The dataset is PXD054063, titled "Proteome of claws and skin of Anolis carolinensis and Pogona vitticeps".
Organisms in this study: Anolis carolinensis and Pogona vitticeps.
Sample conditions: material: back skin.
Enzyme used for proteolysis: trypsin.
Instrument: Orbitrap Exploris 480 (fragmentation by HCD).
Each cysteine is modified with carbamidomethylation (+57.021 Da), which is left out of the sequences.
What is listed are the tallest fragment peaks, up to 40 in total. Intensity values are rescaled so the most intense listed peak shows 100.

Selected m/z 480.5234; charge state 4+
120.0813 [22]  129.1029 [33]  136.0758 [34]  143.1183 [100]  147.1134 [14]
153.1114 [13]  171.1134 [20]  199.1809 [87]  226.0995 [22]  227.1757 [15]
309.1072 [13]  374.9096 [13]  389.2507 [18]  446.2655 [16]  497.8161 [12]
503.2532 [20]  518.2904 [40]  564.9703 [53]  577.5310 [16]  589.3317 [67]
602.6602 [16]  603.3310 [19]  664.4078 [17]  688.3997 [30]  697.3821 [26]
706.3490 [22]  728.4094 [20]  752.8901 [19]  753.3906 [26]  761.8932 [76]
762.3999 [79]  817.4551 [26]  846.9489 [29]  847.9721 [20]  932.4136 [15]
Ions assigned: 389.2507: y(3) +LTR, 518.2904: y(4) +E, 589.3317: y(5) +A, 688.3997: y(6) +V, 697.3821: y(11)^2, 761.8932: y(12)^2 +E, 846.9489: y(14)^2 +GI, 564.9703: y(14)^3, 602.6602: y(15)^3 +L, 227.1757: b(2) +LL, 752.8901: y(12)-H2O^2, 753.3906: y(12)-NH3^2, 199.1809: a(2), 143.1183: LG-CO internal, 171.1134: LG internal, 136.0758: immonium Y, 762.3999: y(12)^2 isotope
Rank 1: LLGIEERYKEVAELTR
Probability: 99%
Close rivals: nothing close
Modified residues: none; Precursor error: +6.3 ppm; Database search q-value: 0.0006; Precursor neutral mass: 1918.064 Da; Order not fixed by the main ion series: G3-I4, E6-E10, L14-R16